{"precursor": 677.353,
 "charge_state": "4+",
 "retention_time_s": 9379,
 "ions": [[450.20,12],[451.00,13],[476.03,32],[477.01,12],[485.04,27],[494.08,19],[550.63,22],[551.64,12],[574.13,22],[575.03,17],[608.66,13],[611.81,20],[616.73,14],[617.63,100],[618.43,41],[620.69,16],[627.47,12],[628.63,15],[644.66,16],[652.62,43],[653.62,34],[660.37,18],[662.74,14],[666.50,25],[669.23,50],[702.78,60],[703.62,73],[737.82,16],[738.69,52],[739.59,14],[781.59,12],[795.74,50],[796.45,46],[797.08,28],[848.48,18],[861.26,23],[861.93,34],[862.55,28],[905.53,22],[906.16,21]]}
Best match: [TMT6plex]-HFIGNTSMDAGLSFIMANHGK[TMT6plex]
Match probability: 0.90
Competing matches: none found
Modified residues: a TMT 6/10/11-plex tag on the N-terminus and a TMT 6/10/11-plex tag on K21; Share of listed intensity explained: 27%; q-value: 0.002; Source protein: tRNA (guanine(10)-N(2))-methyltransferase TRMT11 (TRMT11, Q7Z4G4); Position in protein: 192-212; Measured neutral mass: 2705.383 Da; Order taken from the database: H1-I3, G4-S7, D9-A10, G11-L12, S13-K21
Identified fragments:
617.63,y9++
627.47,b3
652.62,b10++
702.78,y11++
737.82,y12++ or b12++
795.74,y13++
861.26,y14++

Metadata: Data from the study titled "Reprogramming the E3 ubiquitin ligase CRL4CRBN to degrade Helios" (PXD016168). The material is from Homo sapiens. Recorded for this sample: run type: fraction series; strain: Jurkat; material: cells; health: T-cell acute lymphoblastic leukemia cell line; time: 4 hours; tmt channels: vehicle (DMSO) x3, ALV1 1 µM, ALV2 1 µM; fraction: 17. Protein digestion was performed with trypsin. Fragmentation was carried out by CID, with Orbitrap Fusion Lumos as the instrument. Expect fragment mass errors of up to 0.5 m/z.